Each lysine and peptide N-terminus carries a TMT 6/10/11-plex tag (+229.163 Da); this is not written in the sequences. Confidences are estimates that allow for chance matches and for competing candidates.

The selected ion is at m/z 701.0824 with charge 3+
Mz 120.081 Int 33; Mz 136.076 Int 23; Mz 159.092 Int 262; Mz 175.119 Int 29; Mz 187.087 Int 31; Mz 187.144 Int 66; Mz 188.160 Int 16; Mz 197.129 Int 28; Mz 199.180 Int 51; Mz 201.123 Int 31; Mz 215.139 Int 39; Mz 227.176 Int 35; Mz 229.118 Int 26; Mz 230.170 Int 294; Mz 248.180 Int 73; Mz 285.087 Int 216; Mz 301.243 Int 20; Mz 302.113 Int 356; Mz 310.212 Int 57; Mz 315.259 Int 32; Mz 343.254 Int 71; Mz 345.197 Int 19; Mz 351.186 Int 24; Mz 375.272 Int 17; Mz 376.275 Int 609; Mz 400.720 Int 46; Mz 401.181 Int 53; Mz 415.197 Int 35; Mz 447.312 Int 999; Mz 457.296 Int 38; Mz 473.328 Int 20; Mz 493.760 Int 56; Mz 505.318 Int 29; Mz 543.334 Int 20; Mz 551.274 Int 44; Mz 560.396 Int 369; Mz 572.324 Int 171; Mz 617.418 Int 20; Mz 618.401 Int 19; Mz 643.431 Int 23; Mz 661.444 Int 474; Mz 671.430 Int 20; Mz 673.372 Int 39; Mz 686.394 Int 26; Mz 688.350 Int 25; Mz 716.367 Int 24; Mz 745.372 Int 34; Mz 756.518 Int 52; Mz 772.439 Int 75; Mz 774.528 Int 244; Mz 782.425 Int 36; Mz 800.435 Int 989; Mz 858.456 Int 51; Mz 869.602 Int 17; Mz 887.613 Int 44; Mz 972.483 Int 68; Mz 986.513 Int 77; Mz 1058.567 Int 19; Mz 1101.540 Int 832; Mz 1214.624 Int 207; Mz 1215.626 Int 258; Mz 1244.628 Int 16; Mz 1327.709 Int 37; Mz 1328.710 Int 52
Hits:
- INDEVWDLLLTLAK (0.99)
Elemental formula: C92[13C]8H163N19[15N]2O27 | Precursor mass error: +0.8 ppm | Share of listed intensity explained: 86% | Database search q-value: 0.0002 | Protein match: Glucose-6-phosphate isomerase (Pgi, P52029) | Residues: 65-78 | Protein's organism: Drosophila melanogaster | Neutral mass: 2100.225 Da
Annotated peaks: 376.275 y1 | 447.312 y2 | 560.396 y3 | 661.444 y4 | 774.528 y5 | 887.613 y6 | 343.254 b1 | 457.296 b2 | 572.324 b3 | 800.435 b5 | 986.513 b6 | 1101.540 b7 | 1214.624 b8 | 1327.709 b9 | 643.431 y4-H2O | 756.518 y5-H2O | 869.602 y6-H2O | 782.425 b5-H2O | 315.259 a1 | 772.439 a5 | 187.144 int(LT-CO) | 197.129 int(LT-H2O) | 199.180 int(LL-CO) | 201.123 int(EV-CO) | 215.139 int(LT) | 227.176 int(LL) | 229.118 int(EV) | 302.113 int(WD) | 401.181 int(VWD) | 415.197 int(EVW) | 159.092 immonium W | 230.170 tag ion | 1215.626 b8 13C | 1328.710 b9 13C

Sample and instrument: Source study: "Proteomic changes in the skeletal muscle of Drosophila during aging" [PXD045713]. Biological source: Drosophila melanogaster. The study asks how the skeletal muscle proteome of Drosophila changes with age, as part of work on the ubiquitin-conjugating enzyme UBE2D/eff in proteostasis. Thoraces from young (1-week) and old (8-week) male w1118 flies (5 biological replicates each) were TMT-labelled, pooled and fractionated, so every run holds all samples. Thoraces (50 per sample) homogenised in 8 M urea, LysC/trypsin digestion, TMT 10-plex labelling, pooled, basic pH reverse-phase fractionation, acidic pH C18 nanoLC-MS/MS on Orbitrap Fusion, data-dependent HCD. Conditions of this sample: run type: fraction series; strain: w1118; material: thorax (skeletal muscle), male; mixed conditions: age 1 week and 8 weeks; fraction: 11. The enzyme used for digestion was trypsin. The instrument in this experiment was Orbitrap Fusion; ions were fragmented by HCD.